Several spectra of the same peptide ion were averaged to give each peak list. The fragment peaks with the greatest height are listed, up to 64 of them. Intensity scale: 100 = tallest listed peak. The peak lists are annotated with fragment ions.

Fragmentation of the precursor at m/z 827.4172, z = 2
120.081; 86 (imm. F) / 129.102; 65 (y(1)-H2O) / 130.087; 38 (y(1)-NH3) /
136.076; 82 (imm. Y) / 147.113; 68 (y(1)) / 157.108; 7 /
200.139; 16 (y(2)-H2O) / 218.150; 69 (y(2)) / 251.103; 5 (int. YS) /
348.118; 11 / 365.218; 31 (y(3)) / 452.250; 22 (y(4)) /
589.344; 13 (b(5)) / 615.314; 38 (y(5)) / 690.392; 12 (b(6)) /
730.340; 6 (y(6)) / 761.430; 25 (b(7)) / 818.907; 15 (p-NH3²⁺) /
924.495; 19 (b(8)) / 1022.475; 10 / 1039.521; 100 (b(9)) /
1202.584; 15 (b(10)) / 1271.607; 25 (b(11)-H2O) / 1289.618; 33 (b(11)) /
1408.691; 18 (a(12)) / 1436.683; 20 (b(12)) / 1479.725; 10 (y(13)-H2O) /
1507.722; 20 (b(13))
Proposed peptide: RFATITAYDYSFAK
Conf.: very high
Bond coverage: 9 of 13
Organism: Escherichia coli

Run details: Taxonomy: Escherichia coli. The data were collected using HCD fragmentation.